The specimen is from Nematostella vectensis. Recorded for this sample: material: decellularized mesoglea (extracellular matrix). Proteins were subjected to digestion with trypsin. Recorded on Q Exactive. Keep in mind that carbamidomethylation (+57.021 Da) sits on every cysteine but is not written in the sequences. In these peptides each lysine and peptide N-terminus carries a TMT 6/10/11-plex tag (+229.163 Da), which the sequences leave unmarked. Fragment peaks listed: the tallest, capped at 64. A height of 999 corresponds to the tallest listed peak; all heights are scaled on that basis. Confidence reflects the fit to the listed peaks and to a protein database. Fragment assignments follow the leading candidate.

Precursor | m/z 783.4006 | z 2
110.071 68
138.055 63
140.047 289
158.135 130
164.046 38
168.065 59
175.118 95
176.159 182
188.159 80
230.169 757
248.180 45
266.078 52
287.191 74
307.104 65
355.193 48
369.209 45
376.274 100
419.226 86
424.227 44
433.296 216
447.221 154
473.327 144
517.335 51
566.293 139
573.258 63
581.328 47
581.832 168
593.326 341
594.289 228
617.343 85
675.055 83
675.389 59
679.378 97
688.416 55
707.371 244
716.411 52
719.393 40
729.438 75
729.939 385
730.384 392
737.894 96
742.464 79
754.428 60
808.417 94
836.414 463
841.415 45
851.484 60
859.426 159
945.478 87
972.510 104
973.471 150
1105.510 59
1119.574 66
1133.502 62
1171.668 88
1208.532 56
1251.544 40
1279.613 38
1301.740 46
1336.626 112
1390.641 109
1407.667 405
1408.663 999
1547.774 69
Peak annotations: 376.274 y1 +K | 433.296 y2 +G | 593.326 y3 +C | 730.384 y4 +H | 859.426 y5 +E | 972.510 y6 +L | 1119.574 y7 +F | 1279.613 y8 +C | 287.191 b1 +G | 447.221 b2 +C | 594.289 b3 +F | 707.371 b4 +L | 836.414 b5 +E | 973.471 b6 +H | 1133.502 b7 +C | 841.415 y5-H2O | 419.226 a2 | 566.293 a3 | 679.378 a4 | 808.417 a5 | 945.478 a6 | 1105.510 a7 | 110.071 Imm-H | 230.169 cleaved tag
Top hit: GCFLEHCGK (confidence 99%)
Mods: only the fixed ones
Theoretical neutral mass: 1564.7896 Da
Intensity explained: 47%
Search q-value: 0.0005
Protein's organism: Nematostella vectensis
Measured neutral mass: 1564.787 Da
Order taken from the database: none